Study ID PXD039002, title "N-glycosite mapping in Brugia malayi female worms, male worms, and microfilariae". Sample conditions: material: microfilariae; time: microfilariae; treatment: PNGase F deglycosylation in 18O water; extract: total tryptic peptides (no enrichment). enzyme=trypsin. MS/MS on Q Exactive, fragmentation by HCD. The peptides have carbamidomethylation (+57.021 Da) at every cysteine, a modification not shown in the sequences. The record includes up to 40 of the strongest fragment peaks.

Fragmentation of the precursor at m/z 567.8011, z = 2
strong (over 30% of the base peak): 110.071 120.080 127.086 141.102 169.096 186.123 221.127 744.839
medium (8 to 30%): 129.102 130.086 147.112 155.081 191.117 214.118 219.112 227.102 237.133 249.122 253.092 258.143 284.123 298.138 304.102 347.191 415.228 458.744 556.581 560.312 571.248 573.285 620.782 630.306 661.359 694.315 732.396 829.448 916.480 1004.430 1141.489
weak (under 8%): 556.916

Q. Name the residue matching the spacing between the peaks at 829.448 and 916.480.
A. The gap comes to 87.032. The residue that fits is serine (S), residue mass 87.032.

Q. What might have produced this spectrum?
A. AFSPATLNTGR, confident

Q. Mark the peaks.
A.
| m/z | ion |
|---|---|
| 560.312 | y5 |
| 661.359 | y6 +T |
| 732.396 | y7 +A |
| 829.448 | y8 +P |
| 415.228 | y8 2+ |
| 916.480 | y9 +S |
| 458.744 | y9 2+ |
| 219.112 | b2 +AF |
| 191.117 | a2 |
| 120.080 | F immonium |
Likely interfering peptide: NVTFVHDCVGPEAEK [z=3] - y1 147.112, b2 214.118, y3 347.191, y5 573.285, y6 630.306, y9 1004.430, y10 1141.489